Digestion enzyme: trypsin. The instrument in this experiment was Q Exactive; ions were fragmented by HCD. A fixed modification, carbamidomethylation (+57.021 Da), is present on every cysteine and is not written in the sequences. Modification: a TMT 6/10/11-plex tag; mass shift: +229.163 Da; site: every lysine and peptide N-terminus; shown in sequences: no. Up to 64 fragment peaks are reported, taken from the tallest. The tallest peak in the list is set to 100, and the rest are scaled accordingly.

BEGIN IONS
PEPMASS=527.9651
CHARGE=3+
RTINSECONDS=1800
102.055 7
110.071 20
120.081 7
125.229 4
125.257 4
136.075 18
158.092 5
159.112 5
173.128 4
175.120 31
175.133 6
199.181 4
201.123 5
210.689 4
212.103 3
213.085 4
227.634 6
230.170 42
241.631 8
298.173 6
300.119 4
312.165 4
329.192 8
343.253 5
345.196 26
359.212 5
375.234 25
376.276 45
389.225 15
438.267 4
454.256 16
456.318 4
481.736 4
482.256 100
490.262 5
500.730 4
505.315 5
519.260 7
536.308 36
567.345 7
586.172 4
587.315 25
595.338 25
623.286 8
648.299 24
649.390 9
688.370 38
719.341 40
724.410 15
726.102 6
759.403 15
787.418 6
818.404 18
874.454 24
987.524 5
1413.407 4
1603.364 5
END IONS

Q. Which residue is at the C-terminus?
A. R = arginine.

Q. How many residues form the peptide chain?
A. Its length is 12 residues.

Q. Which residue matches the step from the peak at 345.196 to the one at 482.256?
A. The difference is 137.060, which corresponds to histidine (H), residue mass 137.059.

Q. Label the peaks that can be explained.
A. y1 at 175.120, y3 at 375.234, y4 at 490.262, y5 at 587.315, y6 at 688.370, y8 at 874.454, b1 at 345.196, b2 at 482.256, b2^2+ at 241.631, b3 at 595.338, b3^2+ at 298.173, y1-17 at 158.092, b5-18^2+ at 389.225, a2 at 454.256, a3 at 567.345, int. IS-28 at 173.128, int. IS at 201.123, int. PD at 213.085, int. PDS at 300.119, imm. H at 110.071, intact tag at 230.170

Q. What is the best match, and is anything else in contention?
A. DHLISVTPDSIR - firm, 99%

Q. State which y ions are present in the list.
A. y1, y3, y4, y5, y6 and y8.

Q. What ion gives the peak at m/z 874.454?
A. You are looking at y8 at m/z 874.454, which corresponds to the last 8 residues (SVTPDSIR), charge 1+.

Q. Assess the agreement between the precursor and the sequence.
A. The theoretical value, m/z 527.9648, yields a relative error of +0.6 ppm.